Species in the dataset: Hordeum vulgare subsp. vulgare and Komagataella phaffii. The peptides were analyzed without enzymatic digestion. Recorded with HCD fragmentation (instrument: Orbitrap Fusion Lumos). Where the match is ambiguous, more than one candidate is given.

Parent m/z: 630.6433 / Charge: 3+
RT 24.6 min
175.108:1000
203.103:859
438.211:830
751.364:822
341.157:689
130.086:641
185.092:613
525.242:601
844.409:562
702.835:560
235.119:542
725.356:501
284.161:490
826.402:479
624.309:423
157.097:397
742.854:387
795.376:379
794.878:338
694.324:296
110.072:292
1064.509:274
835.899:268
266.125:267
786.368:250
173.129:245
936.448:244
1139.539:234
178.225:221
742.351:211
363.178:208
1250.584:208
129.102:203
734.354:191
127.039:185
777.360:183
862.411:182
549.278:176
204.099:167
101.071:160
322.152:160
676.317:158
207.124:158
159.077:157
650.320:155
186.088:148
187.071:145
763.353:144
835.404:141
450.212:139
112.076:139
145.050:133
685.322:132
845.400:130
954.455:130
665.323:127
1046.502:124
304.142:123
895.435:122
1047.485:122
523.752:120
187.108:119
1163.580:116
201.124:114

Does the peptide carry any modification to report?
Nope.

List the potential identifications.
TTVSPHQGQQTTVSPHQG (almost certain, 99%)

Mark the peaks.
204.099 y(2) +QG
341.157 y(3) +H
438.211 y(4) +P
525.242 y(5) +S
624.309 y(6) +V
725.356 y(7) +T
363.178 y(7)(2+)
826.402 y(8) +T
954.455 y(9) +Q
1139.539 y(11) +GQ
702.835 y(13)(2+) +HQ
794.878 y(15)(2+) +SP
844.409 y(16)(2+) +V
203.103 b(2) +TT
751.364 b(7)
936.448 b(9) +GQ
1064.509 b(10) +Q
186.088 y(2)-H2O
187.071 y(2)-NH3
304.142 y(6)-NH3(2+)
1250.584 y(12)-NH3
694.324 y(13)-NH3(2+)
742.351 y(14)-H2O(2+)
742.854 y(14)-NH3(2+)
786.368 y(15)-NH3(2+)
835.899 y(16)-NH3(2+)
185.092 b(2)-H2O
284.161 b(3)-H2O
734.354 b(7)-NH3
1046.502 b(10)-H2O
1047.485 b(10)-NH3
523.752 b(10)-H2O(2+)
835.404 b(16)-NH3(2+)
175.108 a(2)
173.129 internal-TV-CO
187.108 internal-VS
201.124 internal-TV
207.124 internal-PH-CO
235.119 internal-PH
266.125 internal-HQ
322.152 internal-SPH
450.212 internal-SPHQ
676.317 internal-PHQGQQ
101.071 imm. Q
110.072 imm. H
795.376 y(15)(2+) isotope

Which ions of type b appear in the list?
b2, b7, b9 and b10.